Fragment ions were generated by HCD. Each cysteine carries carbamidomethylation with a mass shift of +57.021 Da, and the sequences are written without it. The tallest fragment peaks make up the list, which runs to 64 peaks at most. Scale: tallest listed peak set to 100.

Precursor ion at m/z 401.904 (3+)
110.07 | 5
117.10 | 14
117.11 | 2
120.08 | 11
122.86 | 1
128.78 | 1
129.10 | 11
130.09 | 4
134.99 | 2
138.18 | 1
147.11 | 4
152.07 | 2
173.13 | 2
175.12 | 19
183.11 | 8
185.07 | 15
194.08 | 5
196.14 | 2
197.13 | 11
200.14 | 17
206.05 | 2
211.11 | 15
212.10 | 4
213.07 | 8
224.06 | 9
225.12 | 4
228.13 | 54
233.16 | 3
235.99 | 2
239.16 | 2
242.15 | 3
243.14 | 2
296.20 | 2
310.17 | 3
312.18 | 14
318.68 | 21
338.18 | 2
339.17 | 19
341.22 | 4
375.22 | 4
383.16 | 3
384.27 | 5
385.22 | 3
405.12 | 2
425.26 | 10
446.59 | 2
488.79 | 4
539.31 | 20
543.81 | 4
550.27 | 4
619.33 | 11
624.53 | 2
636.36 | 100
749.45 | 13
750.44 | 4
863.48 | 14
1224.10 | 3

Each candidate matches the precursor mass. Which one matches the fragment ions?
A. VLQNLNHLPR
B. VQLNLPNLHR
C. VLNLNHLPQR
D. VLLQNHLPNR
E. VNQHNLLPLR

B
Counting the matched b and y ions gives 7 for A, 12 for B, 1 for C, 3 for D and 1 for E.

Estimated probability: 0.99
What each peak is: 110.07 (imm. H), 175.12 (y1), 200.14 (a2), 211.11 (b2-NH3), 212.10 (internal PN), 228.13 (b2), 242.15 (internal QL), 310.17 (y5-NH3++), 312.18 (y2), 318.68 (y5++), 341.22 (b3), 375.22 (y6++), 425.26 (y3), 488.79 (y8++), 539.31 (y4), 619.33 (y5-NH3), 636.36 (y5), 749.45 (y6), 863.48 (y7)